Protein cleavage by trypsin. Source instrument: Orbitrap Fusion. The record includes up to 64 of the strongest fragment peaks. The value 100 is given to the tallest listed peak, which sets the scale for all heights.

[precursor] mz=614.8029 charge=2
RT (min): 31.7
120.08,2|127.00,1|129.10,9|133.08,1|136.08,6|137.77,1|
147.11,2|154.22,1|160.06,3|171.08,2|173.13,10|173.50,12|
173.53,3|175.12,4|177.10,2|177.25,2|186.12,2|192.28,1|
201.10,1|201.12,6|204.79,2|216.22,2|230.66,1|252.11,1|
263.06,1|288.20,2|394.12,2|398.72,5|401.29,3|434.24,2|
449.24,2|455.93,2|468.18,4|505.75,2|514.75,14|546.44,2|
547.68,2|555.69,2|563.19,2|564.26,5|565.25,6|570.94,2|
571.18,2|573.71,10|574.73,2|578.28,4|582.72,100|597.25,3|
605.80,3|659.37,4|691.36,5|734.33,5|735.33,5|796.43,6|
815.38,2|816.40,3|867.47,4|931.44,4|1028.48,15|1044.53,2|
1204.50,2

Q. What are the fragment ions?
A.
- 175.12: y1 +R
- 288.20: y2 +L
- 401.29: y3 +L
- 659.37: y5 +EE
- 796.43: y6 +H
- 398.72: y6^2
- 867.47: y7 +A
- 434.24: y7^2
- 1028.48: y8 +C[+58.0055]
- 514.75: y8^2
- 201.12: b2 +TV
- 173.13: a2
- 605.80: precursor-18^2

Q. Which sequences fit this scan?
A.
1. TVC[+58.0055]AHEELLR	0.99

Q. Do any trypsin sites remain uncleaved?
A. No.

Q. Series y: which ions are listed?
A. y1, y2, y3, y5, y6, y7 and y8.

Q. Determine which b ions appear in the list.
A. b2.

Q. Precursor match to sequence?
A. Theory gives m/z 614.8032; the error is then -0.4 ppm.